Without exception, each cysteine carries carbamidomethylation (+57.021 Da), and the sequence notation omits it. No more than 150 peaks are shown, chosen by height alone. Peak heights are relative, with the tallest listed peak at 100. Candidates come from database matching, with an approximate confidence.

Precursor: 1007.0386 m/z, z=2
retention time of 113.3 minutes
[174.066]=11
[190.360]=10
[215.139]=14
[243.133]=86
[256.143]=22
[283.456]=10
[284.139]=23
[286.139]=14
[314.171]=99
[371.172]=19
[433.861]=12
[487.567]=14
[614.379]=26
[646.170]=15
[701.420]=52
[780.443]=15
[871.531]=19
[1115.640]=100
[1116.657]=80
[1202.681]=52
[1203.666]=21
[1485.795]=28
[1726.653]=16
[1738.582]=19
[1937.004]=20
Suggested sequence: LEAVDPWSPFGISPATVVK (high, 90%)
Modified residues: none
Formula: C95H145N21O27
Monoisotopic mass: 2012.0619 Da
Error: +0.4 ppm
Explained intensity: 70%
Bonds covered: 8 of 18
Protein: Scm-like with four MBT domains protein 1 (SFMBT1, Q9UHJ3)
Protein positions: 281-299
Measured neutral mass: 2012.063 Da
Order taken from the database: L1-E2, V4-D5, P6-W7, P9-F10, G11-I12, P14-K19
Marked peaks: 614.379 y(6) | 701.420 y(7) | 871.531 y(9) | 1115.640 y(11) | 1202.681 y(12) | 1485.795 y(14) | 243.133 b(2) | 314.171 b(3) | 215.139 a(2) | 256.143 internal-PW-CO | 284.139 internal-PW | 286.139 internal-AVD | 371.172 internal-PWS

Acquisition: Organism(s): Homo sapiens. Conditions of this sample: material: cultured cells; fraction: HILIC fraction 10. Protease: trypsin. MS/MS fragmentation: HCD.